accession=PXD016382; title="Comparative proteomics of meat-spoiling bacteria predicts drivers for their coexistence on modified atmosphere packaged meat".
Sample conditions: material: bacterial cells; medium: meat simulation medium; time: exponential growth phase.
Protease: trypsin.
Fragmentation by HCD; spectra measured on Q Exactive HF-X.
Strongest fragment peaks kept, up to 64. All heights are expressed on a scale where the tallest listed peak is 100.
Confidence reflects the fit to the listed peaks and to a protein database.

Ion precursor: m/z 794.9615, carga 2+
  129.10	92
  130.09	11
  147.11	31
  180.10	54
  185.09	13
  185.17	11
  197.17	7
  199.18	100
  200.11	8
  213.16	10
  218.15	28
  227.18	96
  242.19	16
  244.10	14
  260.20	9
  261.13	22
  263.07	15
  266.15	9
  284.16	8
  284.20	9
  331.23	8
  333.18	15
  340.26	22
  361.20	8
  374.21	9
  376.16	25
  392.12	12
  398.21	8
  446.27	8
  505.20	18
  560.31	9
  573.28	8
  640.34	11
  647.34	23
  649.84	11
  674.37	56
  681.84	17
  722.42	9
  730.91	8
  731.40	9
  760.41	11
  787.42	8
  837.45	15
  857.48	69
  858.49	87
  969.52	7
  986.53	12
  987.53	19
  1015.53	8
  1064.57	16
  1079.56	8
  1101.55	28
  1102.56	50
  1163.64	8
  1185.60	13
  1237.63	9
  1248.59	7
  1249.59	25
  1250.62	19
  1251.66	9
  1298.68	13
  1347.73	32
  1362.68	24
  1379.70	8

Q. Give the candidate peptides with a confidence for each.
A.
1. KLPSVNIDYVEAIK | 99%

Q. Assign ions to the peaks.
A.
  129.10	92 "y1-H2O"
  130.09	11 "y1-NH3"
  147.11	31 "y1"
  180.10	54 "unknown"
  185.09	13 "unknown"
  185.17	11 "unknown"
  197.17	7 "unknown"
  199.18	100 "unknown"
  200.11	8 "unknown"
  213.16	10 "unknown"
  218.15	28 "unknown"
  227.18	96 "unknown"
  242.19	16 "b2"
  244.10	14 "unknown"
  260.20	9 "y2"
  261.13	22 "unknown"
  263.07	15 "unknown"
  266.15	9 "unknown"
  284.16	8 "unknown"
  284.20	9 "unknown"
  331.23	8 "y3"
  333.18	15 "unknown"
  340.26	22 "unknown"
  361.20	8 "unknown"
  374.21	9 "unknown"
  376.16	25 "unknown"
  392.12	12 "unknown"
  398.21	8 "unknown"
  446.27	8 "unknown"
  505.20	18 "unknown"
  560.31	9 "unknown"
  573.28	8 "unknown"
  640.34	11 "unknown"
  647.34	23 "unknown"
  649.84	11 "unknown"
  674.37	56 "y12^2+"
  681.84	17 "unknown"
  722.42	9 "y6"
  730.91	8 "y13^2+"
  731.40	9 "unknown"
  760.41	11 "unknown"
  787.42	8 "unknown"
  837.45	15 "y7"
  857.48	69 "unknown"
  858.49	87 "unknown"
  969.52	7 "unknown"
  986.53	12 "unknown"
  987.53	19 "unknown"
  1015.53	8 "unknown"
  1064.57	16 "y9"
  1079.56	8 "unknown"
  1101.55	28 "unknown"
  1102.56	50 "unknown"
  1163.64	8 "y10"
  1185.60	13 "unknown"
  1237.63	9 "unknown"
  1248.59	7 "unknown"
  1249.59	25 "unknown"
  1250.62	19 "unknown"
  1251.66	9 "unknown"
  1298.68	13 "unknown"
  1347.73	32 "y12"
  1362.68	24 "unknown"
  1379.70	8 "unknown"

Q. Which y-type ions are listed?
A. y1, y2, y3, y6, y7, y9, y10, y12 and y13.

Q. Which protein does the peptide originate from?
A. Catabolite control protein A (ccpA, A0AB35G072, Leuconostoc gelidum), residues 157 to 170 (not unique: other genes encoding it, 2).

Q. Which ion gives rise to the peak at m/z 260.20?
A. m/z 260.20 is due to y2, that is, the last 2 residues (IK), charge 1+.